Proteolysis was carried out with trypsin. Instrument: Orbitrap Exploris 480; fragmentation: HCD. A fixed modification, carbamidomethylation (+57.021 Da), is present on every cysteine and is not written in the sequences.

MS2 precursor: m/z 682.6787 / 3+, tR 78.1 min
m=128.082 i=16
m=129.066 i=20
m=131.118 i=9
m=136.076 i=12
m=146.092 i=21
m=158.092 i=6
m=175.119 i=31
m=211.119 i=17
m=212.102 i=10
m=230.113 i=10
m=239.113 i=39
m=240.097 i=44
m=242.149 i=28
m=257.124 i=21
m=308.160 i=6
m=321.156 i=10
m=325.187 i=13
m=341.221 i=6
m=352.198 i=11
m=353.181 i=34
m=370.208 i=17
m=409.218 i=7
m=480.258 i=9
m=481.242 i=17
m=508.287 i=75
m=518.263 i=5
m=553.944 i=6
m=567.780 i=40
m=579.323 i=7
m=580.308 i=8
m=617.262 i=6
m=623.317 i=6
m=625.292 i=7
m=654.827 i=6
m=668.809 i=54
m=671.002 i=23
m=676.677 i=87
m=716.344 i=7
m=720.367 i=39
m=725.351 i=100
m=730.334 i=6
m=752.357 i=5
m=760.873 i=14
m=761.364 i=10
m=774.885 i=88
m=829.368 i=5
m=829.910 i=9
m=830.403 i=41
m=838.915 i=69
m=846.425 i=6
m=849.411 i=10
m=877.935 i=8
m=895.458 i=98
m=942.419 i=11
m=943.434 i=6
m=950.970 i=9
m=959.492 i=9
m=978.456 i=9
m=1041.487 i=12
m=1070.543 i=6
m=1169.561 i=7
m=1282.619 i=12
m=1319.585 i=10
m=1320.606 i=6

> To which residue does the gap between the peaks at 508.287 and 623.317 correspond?
The two peaks differ by 115.030; this matches aspartate (D), residue mass 115.027.

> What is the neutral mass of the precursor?
2045.014 Da, calculated as (m/z − 1.00728) × 3.

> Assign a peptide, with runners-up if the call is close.
QQLQVISDREEPDVAYR
Confidence: almost certain
Runners-up: none close

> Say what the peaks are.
[(725.351, "y12²⁺"), (895.458, "y15²⁺"), (774.885, "y13²⁺"), (676.677, "p-H2O³⁺"), (508.287, "y4"), (838.915, "y14²⁺"), (668.809, "y11²⁺"), (240.097, "b2-NH3"), (830.403, "y14-NH3²⁺"), (567.780, "y9²⁺"), (720.367, "y6"), (239.113, "b2-H2O"), (353.181, "b3-NH3"), (175.119, "y1"), (242.149, "QL internal"), (257.124, "b2"), (370.208, "b3"), (481.242, "b4-NH3"), (760.873, "b13-H2O²⁺"), (136.076, "immonium Y"), (352.198, "b3-H2O"), (321.156, "y2-NH3"), (1319.585, "y11-NH3"), (761.364, "b13-NH3²⁺"), (849.411, "y7"), (959.492, "y16²⁺"), (829.910, "y14-H2O²⁺"), (480.258, "b4-H2O"), (978.456, "y8"), (950.970, "y16-NH3²⁺"), (580.308, "b5-NH3"), (716.344, "y12-H2O²⁺"), (409.218, "y3"), (579.323, "b5-H2O"), (625.292, "y10²⁺"), (158.092, "y1-NH3"), (623.317, "y5"), (654.827, "b11-H2O²⁺")]

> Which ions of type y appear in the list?
y1, y3, y4, y5, y6, y7, y8, y9, y10, y11, y12, y13, y14, y15 and y16.